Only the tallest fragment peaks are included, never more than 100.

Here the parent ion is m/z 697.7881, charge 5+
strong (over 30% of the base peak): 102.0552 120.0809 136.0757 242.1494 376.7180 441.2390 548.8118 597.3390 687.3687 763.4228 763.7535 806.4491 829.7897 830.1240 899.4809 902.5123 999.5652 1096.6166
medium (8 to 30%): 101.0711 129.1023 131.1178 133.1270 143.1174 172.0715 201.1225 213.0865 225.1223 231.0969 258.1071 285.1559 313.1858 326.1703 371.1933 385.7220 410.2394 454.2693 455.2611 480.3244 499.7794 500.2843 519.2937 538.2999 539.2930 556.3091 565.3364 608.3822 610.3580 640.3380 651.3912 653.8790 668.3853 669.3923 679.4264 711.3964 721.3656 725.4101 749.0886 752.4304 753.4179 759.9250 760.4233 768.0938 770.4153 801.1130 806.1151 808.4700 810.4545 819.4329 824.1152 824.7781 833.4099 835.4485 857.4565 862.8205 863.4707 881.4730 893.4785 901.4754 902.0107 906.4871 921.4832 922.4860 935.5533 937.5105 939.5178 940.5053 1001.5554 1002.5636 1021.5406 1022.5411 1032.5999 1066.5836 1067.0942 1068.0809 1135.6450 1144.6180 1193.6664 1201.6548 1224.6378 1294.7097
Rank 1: LQAAATLTEVANGIESLGVKPDLPPPPSKAPM[+15.9949]KK
P(correct): 99%
Also possible: none
Modifications: oxidation on M32
Chemical formula: C155H262N40O48S
Precursor mass error: +0.9 ppm
Explained intensity: 51%
Bonds covered: 21 of 33
Source protein: Host cell factor 1 (HCFC1, P51610)
Taxon: Homo sapiens
Measured neutral mass: 3483.904 Da
Residues whose order the peaks leave open: L1-Q2, T8-E9, S16-L17, G18-K20, P27-A30, P31-K34
Marked peaks: 597.3390 is y11 2+, 830.1240 is y24 3+ iso1, 902.5123 is y8, 242.1494 is b2, 1096.6166 is y10, 806.4491 is y23 3+ iso1, 999.5652 is y9, 102.0552 is imm. E, 899.4809 is b9, 829.7897 is y24 3+, 548.8118 is y10 2+, 806.1151 is y23 3+, 129.1023 is y1-H2O, 1067.0942 is y20 2+ iso1, 711.3964 is y13 2+, 669.3923 is b7, 556.3091 is b6, 881.4730 is b9-H2O, 538.2999 is b6-H2O, 500.2843 is y9 2+, 455.2611 is b5, 768.0938 is y22 3+, 760.4233 is y14 2+ iso1, 752.4304 is b8-H2O, 653.8790 is y12 2+, 939.5178 is y27 3+, 862.8205 is y25 3+, 668.3853 is y19 3+, 313.1858 is b3, 1193.6664 is y11, 285.1559 is internal VAN, 759.9250 is y14 2+, 225.1223 is b2-NH3, 902.0107 is y17 2+, 326.1703 is internal PDL, 1066.5836 is y20 2+, 410.2394 is internal PPSK, 749.0886 is y21 3+, 565.3364 is y11-CH4SO 2+, 101.0711 is imm. Q, 519.2937 is y4, 753.4179 is b8-NH3

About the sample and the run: Sample species: Homo sapiens. The sample: extract: whole proteome; method: triplex SILAC (light/medium/heavy), basic reversed-phase fractionation, Q Exactive; silac mix: light DMSO, medium lenalidomide 1 uM, heavy lenalidomide 10 uM; fraction: 01. Proteolytic enzyme: trypsin. These are HCD spectra.